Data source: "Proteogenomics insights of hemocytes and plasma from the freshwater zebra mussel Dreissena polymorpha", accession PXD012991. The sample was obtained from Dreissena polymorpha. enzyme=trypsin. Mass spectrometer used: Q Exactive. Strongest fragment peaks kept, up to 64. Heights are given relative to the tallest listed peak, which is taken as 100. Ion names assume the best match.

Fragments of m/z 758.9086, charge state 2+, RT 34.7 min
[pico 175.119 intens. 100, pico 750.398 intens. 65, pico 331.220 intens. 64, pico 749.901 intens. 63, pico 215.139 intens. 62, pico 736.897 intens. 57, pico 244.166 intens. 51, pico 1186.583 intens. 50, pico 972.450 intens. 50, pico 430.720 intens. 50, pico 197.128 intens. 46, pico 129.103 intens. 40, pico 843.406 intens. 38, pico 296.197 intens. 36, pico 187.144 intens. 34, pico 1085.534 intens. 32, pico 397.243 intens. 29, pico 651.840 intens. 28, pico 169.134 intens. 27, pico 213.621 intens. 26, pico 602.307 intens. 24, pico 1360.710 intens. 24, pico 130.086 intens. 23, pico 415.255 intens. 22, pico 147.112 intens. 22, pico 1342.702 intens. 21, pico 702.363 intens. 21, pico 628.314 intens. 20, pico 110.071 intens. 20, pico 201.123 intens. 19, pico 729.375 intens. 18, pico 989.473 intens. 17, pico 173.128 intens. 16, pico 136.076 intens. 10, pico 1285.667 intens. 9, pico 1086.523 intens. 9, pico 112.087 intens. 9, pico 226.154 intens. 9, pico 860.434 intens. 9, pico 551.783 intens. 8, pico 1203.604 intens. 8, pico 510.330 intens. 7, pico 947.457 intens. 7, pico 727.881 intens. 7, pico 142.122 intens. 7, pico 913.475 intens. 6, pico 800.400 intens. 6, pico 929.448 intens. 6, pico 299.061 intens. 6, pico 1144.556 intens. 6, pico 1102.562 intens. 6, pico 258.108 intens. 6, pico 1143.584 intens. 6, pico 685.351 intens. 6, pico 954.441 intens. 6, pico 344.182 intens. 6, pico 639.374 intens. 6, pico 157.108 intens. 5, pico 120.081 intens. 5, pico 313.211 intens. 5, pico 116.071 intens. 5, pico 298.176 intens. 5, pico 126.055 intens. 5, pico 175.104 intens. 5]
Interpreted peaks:
imm R-NH3: 112.087
y1-H2O: 157.108
internal TV-CO: 173.128
y1: 175.119
a2: 187.144
b2-H2O: 197.128
internal TV: 201.123
b2: 215.139
internal QE: 258.108
b3-H2O: 296.197
y2-H2O: 313.211
y2: 331.220
internal TLE: 344.182
b4-H2O: 397.243
b4: 415.255
y7^2+: 430.720
b5-H2O: 510.330
y9^2+: 551.783
y10^2+: 602.307
y5-NH3: 628.314
b6-H2O: 639.374
y11^2+: 651.840
y12^2+: 702.363
prec-H2O^2+: 749.901
prec-NH3^2+: 750.398
y7-NH3: 843.406
y7: 860.434
y8-NH3: 972.450
y8: 989.473
y9-NH3: 1085.534
y9: 1102.562
b11: 1186.583
y10: 1203.604
b12: 1342.702
Candidates, best first:
1. LTVTLENTGQERR (0.99)
Modified residues: none
Monoisotopic mass: 1515.8005 Da
Explained intensity: 69%
Precursor neutral mass: 1515.803 Da
Stretches of unproven order: N7-E11